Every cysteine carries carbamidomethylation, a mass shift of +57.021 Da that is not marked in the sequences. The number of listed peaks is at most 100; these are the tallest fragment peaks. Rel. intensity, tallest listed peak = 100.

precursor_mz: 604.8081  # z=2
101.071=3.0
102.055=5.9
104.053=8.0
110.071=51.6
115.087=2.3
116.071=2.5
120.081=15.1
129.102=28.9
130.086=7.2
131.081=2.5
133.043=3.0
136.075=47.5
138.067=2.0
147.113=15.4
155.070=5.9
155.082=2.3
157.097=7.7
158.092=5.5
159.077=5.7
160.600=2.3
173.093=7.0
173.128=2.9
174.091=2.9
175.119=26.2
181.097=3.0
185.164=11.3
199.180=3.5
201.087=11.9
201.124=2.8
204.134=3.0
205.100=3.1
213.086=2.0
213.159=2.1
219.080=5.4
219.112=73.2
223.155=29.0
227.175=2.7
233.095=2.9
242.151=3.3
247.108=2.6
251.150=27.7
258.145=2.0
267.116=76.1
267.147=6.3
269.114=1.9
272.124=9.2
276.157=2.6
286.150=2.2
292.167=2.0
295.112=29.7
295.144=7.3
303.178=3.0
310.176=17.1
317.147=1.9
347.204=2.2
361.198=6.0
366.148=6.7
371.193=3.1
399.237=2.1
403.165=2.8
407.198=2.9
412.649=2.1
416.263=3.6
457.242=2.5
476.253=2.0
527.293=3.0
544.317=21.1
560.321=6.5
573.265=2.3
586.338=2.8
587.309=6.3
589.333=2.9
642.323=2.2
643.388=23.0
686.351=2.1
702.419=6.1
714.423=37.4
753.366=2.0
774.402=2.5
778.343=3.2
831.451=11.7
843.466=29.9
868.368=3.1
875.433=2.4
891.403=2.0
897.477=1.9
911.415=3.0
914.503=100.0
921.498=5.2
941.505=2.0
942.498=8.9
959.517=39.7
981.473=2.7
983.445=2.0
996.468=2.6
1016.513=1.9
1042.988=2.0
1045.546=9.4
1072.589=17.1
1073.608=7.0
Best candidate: YMAEAVQLQR
How sure: 99%
PTMs: none | Elemental formula: C52H85N15O16S | Monoisotopic mass: 1207.6019 Da | Stretches of unproven order: none
Peak annotations:
y8: 914.503
a2: 267.116
imm(Y): 136.075
y6: 714.423
y7: 843.466
b2: 295.112
y1: 175.119
y5: 643.388
y4: 544.317
internal-AE: 201.087
y9: 1045.546
internal-AEA: 272.124
imm(M): 104.053
internal-AE-CO: 173.093
b3: 366.148
imm(E): 102.055
y1-NH3: 158.092
y3: 416.263
internal-QL: 242.151
internal-AEAV: 371.193
imm(Q): 101.071
y2: 303.178
y4-NH3: 527.293
internal-MAEA: 403.165
y2-NH3: 286.150
y3-NH3: 399.237
y8-NH3: 897.477
Looks chimeric with: HLQELLETAR, charge 2, m/z 605.33; its peaks: b2 251.150, y3 347.204, y5 589.333, y6 702.419, y7 831.451, y8 959.517

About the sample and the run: The sample derives from Homo sapiens. Recorded for this sample: material: ejaculated spermatozoa. Enzyme: trypsin. Precursor fragmentation: HCD.